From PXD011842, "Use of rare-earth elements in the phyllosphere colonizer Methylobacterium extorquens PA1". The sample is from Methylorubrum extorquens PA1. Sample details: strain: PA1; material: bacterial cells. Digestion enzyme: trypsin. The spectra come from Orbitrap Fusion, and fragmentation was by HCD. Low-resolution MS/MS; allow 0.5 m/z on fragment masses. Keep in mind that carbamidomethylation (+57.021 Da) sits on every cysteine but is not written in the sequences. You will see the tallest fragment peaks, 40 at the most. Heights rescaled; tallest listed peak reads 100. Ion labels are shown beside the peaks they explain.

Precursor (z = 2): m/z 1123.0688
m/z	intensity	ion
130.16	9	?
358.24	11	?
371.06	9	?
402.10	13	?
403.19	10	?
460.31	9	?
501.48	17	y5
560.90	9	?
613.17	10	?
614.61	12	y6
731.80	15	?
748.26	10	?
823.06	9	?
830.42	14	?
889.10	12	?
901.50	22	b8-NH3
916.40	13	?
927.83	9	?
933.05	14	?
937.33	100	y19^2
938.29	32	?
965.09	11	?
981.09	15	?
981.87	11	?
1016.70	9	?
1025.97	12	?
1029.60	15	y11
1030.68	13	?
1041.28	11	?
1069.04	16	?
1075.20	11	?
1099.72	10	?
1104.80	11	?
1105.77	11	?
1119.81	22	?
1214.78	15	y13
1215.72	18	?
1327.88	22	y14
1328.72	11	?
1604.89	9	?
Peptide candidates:
  WGEPN(deam)GYILGQEASGAIVGGLR [about even]